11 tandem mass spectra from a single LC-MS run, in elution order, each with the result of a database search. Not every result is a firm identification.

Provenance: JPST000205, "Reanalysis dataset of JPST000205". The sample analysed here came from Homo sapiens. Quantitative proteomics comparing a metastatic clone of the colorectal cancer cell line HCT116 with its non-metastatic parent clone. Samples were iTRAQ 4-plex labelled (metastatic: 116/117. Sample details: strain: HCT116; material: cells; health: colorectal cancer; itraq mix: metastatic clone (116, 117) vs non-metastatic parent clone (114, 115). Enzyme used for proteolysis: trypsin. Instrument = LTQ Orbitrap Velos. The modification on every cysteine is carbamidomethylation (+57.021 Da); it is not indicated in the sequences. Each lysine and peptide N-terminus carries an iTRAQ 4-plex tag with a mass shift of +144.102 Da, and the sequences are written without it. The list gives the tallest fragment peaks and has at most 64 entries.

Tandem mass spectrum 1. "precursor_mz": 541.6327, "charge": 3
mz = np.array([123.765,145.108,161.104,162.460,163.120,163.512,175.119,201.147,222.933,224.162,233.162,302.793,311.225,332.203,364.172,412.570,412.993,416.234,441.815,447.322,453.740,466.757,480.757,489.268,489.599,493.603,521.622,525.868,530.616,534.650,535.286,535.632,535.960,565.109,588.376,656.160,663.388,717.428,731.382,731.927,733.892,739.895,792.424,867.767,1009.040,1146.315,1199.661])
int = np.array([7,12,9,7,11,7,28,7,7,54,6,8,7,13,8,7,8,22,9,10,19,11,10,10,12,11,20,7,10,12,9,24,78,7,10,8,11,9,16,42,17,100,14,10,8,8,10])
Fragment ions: y1 +R (175.119), y2 +K (447.322), y2(2+) (224.162), y4 +SE (663.388), y4(2+) (332.203), y5 +E (792.424), y6(2+) +N (453.740), b3 +GKN (588.376), b4 +E (717.428), b5(2+) +N (416.234), b6(2+) +E (480.757), precursor-18(3+) (535.632), precursor-17(3+) (535.960), tag ion (145.108)
Candidate: GKNENESEKR, 0.80
Measured neutral mass: 1621.876 Da

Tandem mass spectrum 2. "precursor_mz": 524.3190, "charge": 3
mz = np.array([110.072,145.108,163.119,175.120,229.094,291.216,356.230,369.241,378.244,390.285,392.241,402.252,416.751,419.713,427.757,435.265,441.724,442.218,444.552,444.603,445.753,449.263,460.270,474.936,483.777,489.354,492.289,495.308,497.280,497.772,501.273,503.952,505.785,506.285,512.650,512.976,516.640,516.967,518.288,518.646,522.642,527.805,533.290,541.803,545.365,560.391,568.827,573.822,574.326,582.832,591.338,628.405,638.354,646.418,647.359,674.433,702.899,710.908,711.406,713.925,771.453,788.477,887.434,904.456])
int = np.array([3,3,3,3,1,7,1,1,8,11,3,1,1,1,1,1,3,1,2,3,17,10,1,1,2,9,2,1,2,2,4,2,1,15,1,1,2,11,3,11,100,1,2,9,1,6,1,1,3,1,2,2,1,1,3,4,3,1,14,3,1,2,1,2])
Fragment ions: y1 +K (291.216), y2 +V (390.285), y3 +V (489.354), y4 +A (560.391), y5 +N (674.433), y6 +N (788.477), b2 +KQ (545.365), b3 +T (646.418), b4(2+) +H (392.241), b5(2+) +N (449.263), b6(2+) +N (506.285), b7(2+) +A (541.803), b8(2+) +V (591.338), y6-17 (771.453), y9-18(2+) (568.827), b3-18 (628.405), b6-18(2+) (497.280), b6-17(2+) (497.772), b7-17(2+) (533.290), precursor-17(3+) (518.646), immonium H (110.072), tag ion (145.108)
Candidate: KQTHNNAVVK, 0.98
Molecular formula: C60[13C]9H119N20[15N]3O18; Calculated monoisotopic mass: 1569.9316 Da; Cleavages seen: 8 of 9; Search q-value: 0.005; Species: Homo sapiens; Measured neutral mass: 1569.935 Da

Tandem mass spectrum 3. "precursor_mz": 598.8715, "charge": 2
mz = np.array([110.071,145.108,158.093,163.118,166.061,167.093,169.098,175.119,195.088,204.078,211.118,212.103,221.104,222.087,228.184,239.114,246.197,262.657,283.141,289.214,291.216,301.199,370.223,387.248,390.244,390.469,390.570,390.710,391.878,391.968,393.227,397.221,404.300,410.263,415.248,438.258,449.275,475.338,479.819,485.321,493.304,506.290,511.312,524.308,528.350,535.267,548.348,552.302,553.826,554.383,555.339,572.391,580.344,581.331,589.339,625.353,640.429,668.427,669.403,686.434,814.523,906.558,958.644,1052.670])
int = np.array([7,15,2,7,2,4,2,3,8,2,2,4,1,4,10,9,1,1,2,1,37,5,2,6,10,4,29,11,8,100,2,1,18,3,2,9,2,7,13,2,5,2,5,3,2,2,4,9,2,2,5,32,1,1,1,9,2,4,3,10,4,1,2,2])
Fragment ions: none made
Candidate: unknown
Measured neutral mass: 1195.728 Da

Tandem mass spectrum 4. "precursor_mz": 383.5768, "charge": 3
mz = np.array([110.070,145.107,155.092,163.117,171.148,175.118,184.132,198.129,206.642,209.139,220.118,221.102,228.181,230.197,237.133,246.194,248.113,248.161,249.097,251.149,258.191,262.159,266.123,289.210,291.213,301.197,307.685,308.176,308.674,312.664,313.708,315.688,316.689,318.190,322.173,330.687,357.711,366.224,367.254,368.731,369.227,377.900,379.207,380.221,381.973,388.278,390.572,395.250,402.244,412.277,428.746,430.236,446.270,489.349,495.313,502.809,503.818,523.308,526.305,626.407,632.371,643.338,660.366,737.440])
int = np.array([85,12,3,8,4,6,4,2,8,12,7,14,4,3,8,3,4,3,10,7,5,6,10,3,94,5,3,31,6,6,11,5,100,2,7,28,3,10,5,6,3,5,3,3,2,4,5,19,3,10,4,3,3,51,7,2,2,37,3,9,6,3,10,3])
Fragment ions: y1 +K (291.213), y3 +VV (489.349), y4 +H (626.407), y4(2+) (313.708), y6(2+) +HQ (446.270), b1 +L (258.191), b2 +H (395.250), b2(2+) (198.129), b3 +Q (523.308), b3(2+) (262.159), b4 +H (660.366), b4(2+) (330.687), b5(2+) +V (380.221), y5-17 (737.440), y5-17(2+) (369.227), b4-17 (643.338), b4-17(2+) (322.173), a1 (230.197), a2 (367.254), a3 (495.313), a4 (632.371), precursor-17(3+) (377.900), internal HV-28 (209.139), internal HV (237.133), internal HQ (266.123), immonium H (110.070), tag ion (145.107)
Candidate: LHQHVVK, 0.75
Measured neutral mass: 1147.709 Da

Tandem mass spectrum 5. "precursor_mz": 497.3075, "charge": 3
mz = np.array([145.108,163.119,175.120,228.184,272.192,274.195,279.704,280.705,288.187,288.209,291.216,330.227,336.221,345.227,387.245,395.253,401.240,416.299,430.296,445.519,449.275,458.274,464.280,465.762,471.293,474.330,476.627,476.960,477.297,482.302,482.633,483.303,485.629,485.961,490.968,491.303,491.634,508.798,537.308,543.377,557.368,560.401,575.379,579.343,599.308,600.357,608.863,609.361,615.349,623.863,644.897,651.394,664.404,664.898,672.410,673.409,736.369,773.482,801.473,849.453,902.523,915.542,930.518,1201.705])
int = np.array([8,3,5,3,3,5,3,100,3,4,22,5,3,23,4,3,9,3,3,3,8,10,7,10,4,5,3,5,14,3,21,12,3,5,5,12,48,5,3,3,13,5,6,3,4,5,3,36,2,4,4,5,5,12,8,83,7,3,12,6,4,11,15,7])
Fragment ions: none made
Candidate: unassigned
Measured neutral mass: 1488.901 Da

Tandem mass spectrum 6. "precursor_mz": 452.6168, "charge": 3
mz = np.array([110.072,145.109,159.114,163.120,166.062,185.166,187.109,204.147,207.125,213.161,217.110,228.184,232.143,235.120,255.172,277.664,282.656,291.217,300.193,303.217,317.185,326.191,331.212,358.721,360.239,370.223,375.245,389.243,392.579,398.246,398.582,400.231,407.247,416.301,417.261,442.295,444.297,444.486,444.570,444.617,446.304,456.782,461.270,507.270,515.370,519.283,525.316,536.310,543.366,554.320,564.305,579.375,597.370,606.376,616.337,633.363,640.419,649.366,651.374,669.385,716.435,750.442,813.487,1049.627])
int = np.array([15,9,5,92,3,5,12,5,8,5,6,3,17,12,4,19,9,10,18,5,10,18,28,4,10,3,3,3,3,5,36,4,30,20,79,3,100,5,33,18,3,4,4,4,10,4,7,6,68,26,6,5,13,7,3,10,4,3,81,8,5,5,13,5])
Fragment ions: none made
Candidate: none found
Measured neutral mass: 1354.829 Da

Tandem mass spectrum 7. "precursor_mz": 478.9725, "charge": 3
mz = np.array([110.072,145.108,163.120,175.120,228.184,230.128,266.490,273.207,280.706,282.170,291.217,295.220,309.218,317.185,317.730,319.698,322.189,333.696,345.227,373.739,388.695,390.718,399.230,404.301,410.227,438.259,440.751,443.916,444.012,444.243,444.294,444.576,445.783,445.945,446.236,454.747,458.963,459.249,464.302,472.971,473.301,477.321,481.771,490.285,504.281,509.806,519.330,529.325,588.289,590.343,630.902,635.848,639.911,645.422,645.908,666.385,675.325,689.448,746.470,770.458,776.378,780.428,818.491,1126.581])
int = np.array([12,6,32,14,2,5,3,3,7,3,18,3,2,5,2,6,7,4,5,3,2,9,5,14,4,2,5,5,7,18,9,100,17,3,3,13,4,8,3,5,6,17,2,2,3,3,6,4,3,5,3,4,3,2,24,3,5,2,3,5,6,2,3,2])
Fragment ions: y1 +R (175.120), y3(2+) +IK (280.706), y4 +E (689.448), y4(2+) (345.227), y5 +E (818.491), y7(2+) +TV (509.806), b3(2+) +KTV (309.218), b4 +E (746.470), b4(2+) (373.739), b5(2+) +E (438.259), b7(2+) +IK (630.902), precursor-18(3+) (472.971), precursor-17(3+) (473.301), tag ion (145.108)
Candidate: KTVEEIKR, 0.80
Measured neutral mass: 1433.896 Da

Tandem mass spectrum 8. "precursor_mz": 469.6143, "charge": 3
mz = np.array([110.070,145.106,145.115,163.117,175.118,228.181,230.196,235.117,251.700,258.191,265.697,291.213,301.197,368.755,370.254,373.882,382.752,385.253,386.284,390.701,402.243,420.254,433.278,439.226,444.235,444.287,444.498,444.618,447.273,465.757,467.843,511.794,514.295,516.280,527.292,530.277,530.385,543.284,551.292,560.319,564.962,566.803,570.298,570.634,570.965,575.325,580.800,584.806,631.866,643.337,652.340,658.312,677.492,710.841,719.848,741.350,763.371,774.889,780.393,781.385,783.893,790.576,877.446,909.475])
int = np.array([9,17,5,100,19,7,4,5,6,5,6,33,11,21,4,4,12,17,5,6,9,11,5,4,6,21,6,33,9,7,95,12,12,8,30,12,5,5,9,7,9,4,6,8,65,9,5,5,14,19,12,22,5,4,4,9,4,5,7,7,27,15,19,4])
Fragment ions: y1 +R (175.118), y3 +PL (385.253), y4 +E (514.295), y5 +E (643.337), y6 +H (780.393), y6(2+) (390.701), y7 +P (877.446), y7(2+) (439.226), y8(2+) +K (575.325), b1 +L (258.191), b2 +K (530.385), b2(2+) (265.697), b4(2+) +PH (382.752), b5(2+) +E (447.273), b6(2+) +E (511.794), b7(2+) +P (560.319), y6-17 (763.371), a1 (230.196), immonium H (110.070), tag ion (145.106), y6 iso1 (781.385)
Candidate: LKPHEEPLR, 0.98
Molecular formula: C58[13C]6H107N17[15N]2O16; Calculated monoisotopic mass: 1405.8285 Da; Cleavages seen: 8 of 8; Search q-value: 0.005; Species: Homo sapiens; Measured neutral mass: 1405.821 Da

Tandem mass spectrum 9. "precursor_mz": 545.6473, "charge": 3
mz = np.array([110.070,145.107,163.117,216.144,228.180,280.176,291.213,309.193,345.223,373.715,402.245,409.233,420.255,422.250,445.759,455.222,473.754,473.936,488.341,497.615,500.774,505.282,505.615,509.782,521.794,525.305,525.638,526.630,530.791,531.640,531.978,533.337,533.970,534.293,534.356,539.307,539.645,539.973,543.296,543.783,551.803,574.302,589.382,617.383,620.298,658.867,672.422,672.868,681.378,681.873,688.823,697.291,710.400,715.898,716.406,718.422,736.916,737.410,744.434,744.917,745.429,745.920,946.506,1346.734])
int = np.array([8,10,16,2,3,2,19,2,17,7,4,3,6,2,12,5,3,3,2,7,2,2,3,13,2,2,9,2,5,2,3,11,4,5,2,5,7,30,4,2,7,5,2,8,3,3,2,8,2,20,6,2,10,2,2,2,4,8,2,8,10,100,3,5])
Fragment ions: y1 +K (291.213), y2 +E (420.255), y3 +L (533.337), y4(2+) +R (345.223), y7(2+) +EAE (509.782), y8(2+) +E (574.302), y9(2+) +K (710.400), y9(3+) (473.936), b1 +A (216.144), b2 +K (488.341), b3 +E (617.383), b3(2+) (309.193), b4(2+) +E (373.715), b5(2+) +A (409.233), b6 +E (946.506), b6(2+) (473.754), b7(2+) +R (551.803), b9(2+) +LE (672.868), y2-18 (402.245), y7-18(2+) (500.774), b7-17(2+) (543.296), a3 (589.382), precursor-18(3+) (539.645), precursor-17(3+) (539.973), tag ion (145.107)
Candidate: AKEEAERLEK, 0.95
Molecular formula: C62[13C]9H123N18[15N]3O22; Calculated monoisotopic mass: 1633.9365 Da; Cleavages seen: 9 of 9; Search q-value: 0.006; Species: Homo sapiens; Measured neutral mass: 1633.920 Da

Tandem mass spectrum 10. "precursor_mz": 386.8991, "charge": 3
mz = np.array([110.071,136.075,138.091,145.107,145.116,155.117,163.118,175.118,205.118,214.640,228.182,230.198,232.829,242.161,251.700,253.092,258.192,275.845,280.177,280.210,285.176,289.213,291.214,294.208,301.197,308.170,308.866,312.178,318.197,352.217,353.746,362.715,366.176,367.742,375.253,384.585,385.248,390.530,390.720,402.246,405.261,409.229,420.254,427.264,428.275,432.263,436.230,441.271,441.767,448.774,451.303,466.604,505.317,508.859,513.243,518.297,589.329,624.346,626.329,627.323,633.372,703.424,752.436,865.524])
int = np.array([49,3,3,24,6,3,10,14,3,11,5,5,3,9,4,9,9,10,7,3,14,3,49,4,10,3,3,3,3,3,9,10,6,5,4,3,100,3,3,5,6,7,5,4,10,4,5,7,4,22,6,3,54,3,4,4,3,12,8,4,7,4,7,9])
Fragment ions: none made
Candidate: unassigned
Measured neutral mass: 1157.675 Da

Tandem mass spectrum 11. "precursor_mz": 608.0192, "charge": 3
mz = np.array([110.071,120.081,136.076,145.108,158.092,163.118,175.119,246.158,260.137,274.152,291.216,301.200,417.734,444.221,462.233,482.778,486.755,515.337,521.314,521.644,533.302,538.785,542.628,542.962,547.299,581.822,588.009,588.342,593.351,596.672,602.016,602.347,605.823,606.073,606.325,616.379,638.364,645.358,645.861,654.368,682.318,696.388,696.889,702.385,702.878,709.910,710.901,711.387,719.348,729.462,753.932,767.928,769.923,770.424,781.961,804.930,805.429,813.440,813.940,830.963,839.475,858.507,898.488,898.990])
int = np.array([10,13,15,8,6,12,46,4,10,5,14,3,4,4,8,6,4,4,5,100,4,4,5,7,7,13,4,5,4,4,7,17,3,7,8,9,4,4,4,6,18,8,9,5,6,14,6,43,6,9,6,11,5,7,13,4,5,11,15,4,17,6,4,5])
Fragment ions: y1 +R (175.119), y5 (616.379), y6 +L (729.462), y7 +E (858.507), y10(2+) +RFE (645.861), y11(2+) +K (781.961), y11(3+) (521.644), b1 +D (260.137), b5(2+) (482.778), b6(2+) +E (547.299), b8(2+) +LT (654.368), b9(2+) +N (711.387), b10(2+) +L (767.928), y1-17 (158.092), b6-17(2+) (538.785), b8-18(2+) (645.358), b9-18(2+) (702.385), b9-17(2+) (702.878), precursor-18(3+) (602.016), precursor-17(3+) (602.347), immonium F (120.081), tag ion (145.108)
Candidate: DKRFEELTNLIR, 0.95
Molecular formula: C75[13C]6H136N22[15N]2O23; Calculated monoisotopic mass: 1821.0352 Da; Cleavages seen: 9 of 11; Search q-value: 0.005; Measured neutral mass: 1821.036 Da